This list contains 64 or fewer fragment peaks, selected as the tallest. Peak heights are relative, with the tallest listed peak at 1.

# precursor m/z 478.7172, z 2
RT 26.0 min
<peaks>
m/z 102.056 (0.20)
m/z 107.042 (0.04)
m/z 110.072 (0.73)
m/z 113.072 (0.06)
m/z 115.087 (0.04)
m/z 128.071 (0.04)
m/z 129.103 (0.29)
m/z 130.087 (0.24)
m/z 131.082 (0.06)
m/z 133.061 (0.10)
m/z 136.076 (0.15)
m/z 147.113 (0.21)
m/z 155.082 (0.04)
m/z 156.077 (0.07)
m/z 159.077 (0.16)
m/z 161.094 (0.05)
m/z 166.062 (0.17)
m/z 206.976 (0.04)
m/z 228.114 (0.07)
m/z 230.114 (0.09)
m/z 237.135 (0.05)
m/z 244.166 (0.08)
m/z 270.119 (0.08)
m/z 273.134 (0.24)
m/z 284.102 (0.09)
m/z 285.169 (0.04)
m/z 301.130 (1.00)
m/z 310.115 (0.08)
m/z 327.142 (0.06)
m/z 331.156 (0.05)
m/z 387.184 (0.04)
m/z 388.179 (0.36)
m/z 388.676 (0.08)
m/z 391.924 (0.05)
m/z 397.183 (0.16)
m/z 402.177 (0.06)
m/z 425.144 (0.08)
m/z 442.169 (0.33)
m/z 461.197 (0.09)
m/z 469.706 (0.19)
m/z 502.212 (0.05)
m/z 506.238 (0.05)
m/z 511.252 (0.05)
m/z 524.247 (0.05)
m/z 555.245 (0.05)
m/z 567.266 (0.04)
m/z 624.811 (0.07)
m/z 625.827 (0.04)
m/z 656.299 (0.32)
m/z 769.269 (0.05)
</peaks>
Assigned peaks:
y1 133.061
y2 270.119
y3 327.142
y4 442.169
y6 656.299
y7++ 397.183
b2 301.130
b3 402.177
y3-NH3 310.115
y4-NH3 425.144
y7-H2O++ 388.179
a2 273.134
prec-H2O++ 469.706
H immonium 110.072
Y immonium 136.076
ID: YHTIN[Deamidated]GHN
Certainty: 0.99
Other contenders: none found
Modified residues: deamidation on N5; Theoretical neutral mass: 955.4148 Da; Error: +5.3 ppm; Measured neutral mass: 955.420 Da; Order not shown by the fragments: none

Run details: The sample under study is from Homo sapiens. Sample conditions: material: colorectal tissue, microdissected cells (FFPE); clinical group: adenoma. Fragmentation type: HCD.